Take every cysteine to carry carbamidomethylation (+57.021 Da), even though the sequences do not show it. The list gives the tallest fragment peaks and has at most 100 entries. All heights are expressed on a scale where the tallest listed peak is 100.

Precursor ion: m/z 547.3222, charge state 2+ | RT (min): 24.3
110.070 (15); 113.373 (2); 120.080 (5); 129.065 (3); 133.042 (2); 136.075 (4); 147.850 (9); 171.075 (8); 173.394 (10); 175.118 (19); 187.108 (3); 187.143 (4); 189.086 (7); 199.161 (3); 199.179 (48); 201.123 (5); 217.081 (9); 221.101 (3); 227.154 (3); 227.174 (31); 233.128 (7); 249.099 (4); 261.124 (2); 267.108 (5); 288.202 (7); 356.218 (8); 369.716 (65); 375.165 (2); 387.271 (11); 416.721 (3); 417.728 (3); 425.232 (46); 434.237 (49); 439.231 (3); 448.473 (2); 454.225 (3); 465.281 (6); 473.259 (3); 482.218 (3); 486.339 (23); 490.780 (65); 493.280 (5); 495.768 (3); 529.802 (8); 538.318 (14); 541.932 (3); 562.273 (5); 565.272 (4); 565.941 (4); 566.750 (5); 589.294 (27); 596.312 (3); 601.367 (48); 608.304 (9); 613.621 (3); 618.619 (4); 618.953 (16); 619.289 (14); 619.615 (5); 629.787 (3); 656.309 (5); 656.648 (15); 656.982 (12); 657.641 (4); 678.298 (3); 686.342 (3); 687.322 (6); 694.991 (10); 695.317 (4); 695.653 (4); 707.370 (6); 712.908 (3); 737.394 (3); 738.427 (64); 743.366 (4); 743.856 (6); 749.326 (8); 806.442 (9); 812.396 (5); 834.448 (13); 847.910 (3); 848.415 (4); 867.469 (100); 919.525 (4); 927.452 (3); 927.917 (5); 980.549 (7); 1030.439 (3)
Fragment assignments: [(175.118, "y(1)+ +R"), (288.202, "y(2)+ +L"), (387.271, "y(3)+ +V"), (486.339, "y(4)+ +V"), (601.367, "y(5)+ +D"), (738.427, "y(6)+ +H"), (369.716, "y(6)++"), (867.469, "y(7)+ +E"), (434.237, "y(7)++"), (980.549, "y(8)+ +L"), (490.780, "y(8)++"), (227.174, "b(2)+ +LL"), (356.218, "b(3)+ +E"), (493.280, "b(4)+ +H"), (608.304, "b(5)+ +D"), (707.370, "b(6)+ +V"), (806.442, "b(7)+ +V"), (919.525, "b(8)+ +L"), (425.232, "y(7)-H2O++"), (199.179, "a(2)+"), (465.281, "a(4)+"), (538.318, "precursor-H2O++"), (249.099, "internal EH-H2O"), (267.108, "internal EH"), (110.070, "imm. H")]
Interpretation: LLEHDVVLR [firm, 99%]
Modified residues: none; Elemental formula: C49H84N14O14; Error: +0.6 ppm; Bond coverage: 8 of 8; Protein match: Pup--protein ligase (pafA, A0A0D8FXC5); Protein positions: 239-247; Taxon: Ferrimicrobium acidiphilum; Neutral mass: 1092.630 Da

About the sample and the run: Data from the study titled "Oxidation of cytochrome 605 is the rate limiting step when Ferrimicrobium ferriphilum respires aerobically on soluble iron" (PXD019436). Material from Ferrimicrobium acidiphilum DSM 19497 was analysed. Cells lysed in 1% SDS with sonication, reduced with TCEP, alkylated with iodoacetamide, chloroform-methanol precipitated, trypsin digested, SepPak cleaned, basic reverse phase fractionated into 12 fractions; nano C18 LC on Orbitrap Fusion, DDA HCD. Protease: trypsin. Mass spectrometer Orbitrap Fusion, fragmentation HCD.